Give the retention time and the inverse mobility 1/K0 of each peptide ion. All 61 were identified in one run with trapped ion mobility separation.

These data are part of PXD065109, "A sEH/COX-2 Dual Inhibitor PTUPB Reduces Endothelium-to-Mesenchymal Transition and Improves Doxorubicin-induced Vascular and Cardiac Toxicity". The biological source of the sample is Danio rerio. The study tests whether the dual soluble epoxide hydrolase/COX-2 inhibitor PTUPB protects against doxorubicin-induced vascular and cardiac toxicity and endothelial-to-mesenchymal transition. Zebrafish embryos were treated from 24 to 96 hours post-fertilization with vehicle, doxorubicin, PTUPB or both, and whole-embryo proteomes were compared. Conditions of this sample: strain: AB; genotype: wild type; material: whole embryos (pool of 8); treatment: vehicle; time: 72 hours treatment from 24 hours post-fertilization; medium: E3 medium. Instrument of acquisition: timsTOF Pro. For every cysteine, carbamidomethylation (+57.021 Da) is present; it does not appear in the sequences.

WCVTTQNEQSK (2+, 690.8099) RT 52.1 min; 1/K0 = 0.917
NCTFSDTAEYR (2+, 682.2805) RT 52.0 min; 1/K0 = 0.928
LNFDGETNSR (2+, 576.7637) RT 52.5 min; 1/K0 = 0.857
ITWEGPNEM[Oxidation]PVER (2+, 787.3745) RT 58.3 min; 1/K0 = 0.998
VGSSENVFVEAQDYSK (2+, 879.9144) RT 59.1 min; 1/K0 = 1.044
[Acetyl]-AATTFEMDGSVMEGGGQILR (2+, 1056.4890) RT 59.8 min; 1/K0 = 1.253
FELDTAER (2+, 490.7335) RT 57.6 min; 1/K0 = 0.804
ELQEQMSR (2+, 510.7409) RT 21.6 min; 1/K0 = 0.800
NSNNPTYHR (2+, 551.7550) RT 15.5 min; 1/K0 = 0.829
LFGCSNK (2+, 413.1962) RT 24.0 min; 1/K0 = 0.759
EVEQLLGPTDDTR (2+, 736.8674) RT 56.6 min; 1/K0 = 0.971
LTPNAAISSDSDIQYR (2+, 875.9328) RT 53.8 min; 1/K0 = 1.055
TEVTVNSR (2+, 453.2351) RT 19.6 min; 1/K0 = 0.768
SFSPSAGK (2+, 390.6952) RT 20.2 min; 1/K0 = 0.701
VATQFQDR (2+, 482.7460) RT 22.3 min; 1/K0 = 0.779
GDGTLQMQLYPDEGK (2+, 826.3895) RT 60.0 min; 1/K0 = 1.015
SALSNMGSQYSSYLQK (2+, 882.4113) RT 61.8 min; 1/K0 = 1.057
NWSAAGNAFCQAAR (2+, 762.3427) RT 61.1 min; 1/K0 = 0.958
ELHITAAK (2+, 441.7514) RT 23.7 min; 1/K0 = 0.774
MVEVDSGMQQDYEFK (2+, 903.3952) RT 60.4 min; 1/K0 = 1.068
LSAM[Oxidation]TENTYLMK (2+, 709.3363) RT 58.0 min; 1/K0 = 0.968
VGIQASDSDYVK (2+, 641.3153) RT 52.5 min; 1/K0 = 0.924
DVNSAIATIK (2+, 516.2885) RT 53.5 min; 1/K0 = 0.835
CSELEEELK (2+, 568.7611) RT 53.9 min; 1/K0 = 0.869
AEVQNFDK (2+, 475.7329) RT 22.4 min; 1/K0 = 0.778
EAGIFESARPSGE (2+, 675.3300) RT 59.2 min; 1/K0 = 0.907
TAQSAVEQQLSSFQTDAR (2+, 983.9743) RT 60.0 min; 1/K0 = 1.124
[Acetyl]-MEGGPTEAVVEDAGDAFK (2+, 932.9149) RT 56.1 min; 1/K0 = 1.165
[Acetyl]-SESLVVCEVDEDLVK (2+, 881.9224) RT 59.7 min; 1/K0 = 1.106
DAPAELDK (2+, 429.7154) RT 21.8 min; 1/K0 = 0.745
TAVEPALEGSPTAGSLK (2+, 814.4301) RT 55.7 min; 1/K0 = 1.007
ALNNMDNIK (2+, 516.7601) RT 53.1 min; 1/K0 = 0.823
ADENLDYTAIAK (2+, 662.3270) RT 53.2 min; 1/K0 = 0.917
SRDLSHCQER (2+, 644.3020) RT 15.5 min; 1/K0 = 0.855
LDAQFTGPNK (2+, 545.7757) RT 52.4 min; 1/K0 = 0.827
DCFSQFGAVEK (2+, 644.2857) RT 55.9 min; 1/K0 = 0.897
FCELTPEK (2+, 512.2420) RT 53.3 min; 1/K0 = 0.819
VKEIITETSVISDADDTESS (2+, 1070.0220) RT 59.0 min; 1/K0 = 1.183
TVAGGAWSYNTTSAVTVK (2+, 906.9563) RT 61.4 min; 1/K0 = 1.076
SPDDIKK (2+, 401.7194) RT 5.4 min; 1/K0 = 0.711
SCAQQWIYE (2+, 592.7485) RT 47.6 min; 1/K0 = 0.865
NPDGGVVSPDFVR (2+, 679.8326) RT 62.3 min; 1/K0 = 0.913
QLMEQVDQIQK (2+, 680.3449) RT 56.2 min; 1/K0 = 0.929
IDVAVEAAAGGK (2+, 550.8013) RT 53.1 min; 1/K0 = 0.831
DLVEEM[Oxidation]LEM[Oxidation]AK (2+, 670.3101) RT 55.3 min; 1/K0 = 0.927
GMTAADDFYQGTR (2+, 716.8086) RT 55.3 min; 1/K0 = 0.939
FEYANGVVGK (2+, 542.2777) RT 55.5 min; 1/K0 = 0.858
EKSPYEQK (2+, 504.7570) RT 15.4 min; 1/K0 = 0.794
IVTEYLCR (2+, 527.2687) RT 62.1 min; 1/K0 = 0.838
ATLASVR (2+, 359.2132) RT 23.0 min; 1/K0 = 0.721
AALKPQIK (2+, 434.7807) RT 22.9 min; 1/K0 = 0.810
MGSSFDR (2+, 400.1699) RT 21.4 min; 1/K0 = 0.727
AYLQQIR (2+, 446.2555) RT 59.2 min; 1/K0 = 0.784
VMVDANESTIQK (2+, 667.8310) RT 51.9 min; 1/K0 = 0.921
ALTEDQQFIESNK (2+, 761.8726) RT 53.1 min; 1/K0 = 0.997
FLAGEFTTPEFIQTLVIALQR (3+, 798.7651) RT 69.4 min; 1/K0 = 0.981
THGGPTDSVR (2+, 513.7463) RT 16.8 min; 1/K0 = 0.807
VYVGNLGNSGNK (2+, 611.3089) RT 52.5 min; 1/K0 = 0.902
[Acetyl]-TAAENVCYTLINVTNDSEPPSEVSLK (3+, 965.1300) RT 59.6 min; 1/K0 = 1.076
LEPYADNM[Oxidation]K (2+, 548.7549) RT 22.5 min; 1/K0 = 0.813
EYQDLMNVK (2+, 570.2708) RT 57.9 min; 1/K0 = 0.876